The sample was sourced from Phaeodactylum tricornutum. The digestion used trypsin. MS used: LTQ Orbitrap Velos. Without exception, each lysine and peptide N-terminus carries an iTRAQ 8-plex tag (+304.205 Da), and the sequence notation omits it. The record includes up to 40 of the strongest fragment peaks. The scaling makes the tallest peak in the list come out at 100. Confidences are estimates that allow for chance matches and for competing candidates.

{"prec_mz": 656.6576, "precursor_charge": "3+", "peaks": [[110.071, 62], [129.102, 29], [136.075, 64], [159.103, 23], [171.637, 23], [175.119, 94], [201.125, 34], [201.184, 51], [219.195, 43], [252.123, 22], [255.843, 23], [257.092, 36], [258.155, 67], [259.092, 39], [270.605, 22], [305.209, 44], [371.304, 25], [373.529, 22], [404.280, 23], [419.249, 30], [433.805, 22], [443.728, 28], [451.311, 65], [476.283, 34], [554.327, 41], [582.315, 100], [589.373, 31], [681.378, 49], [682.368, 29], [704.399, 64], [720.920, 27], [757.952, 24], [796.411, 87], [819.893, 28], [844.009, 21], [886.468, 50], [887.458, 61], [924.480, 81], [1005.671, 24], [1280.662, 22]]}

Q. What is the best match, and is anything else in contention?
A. GGYVDTM(ox)GYDISLTR
How sure: 0.99

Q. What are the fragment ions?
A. {"136.08": "Y immonium", "175.12": "y1", "201.13": "internal-IS", "258.16": "y2-H2O", "419.25": "b2", "476.28": "y4", "554.33": "a3", "582.32": "b3", "589.37": "y5", "681.38": "b4", "704.40": "y6", "796.41": "b5", "924.48": "y8"}

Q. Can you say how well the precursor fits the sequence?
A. Against the calculated m/z of 656.6610, the error is -5.2 ppm.

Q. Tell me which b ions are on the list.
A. b2, b3, b4 and b5.

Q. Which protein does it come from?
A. Isochorismatase-like domain-containing protein (PTTT1_LOCUS46087, A0A8J9TCG9), residues 39 to 53.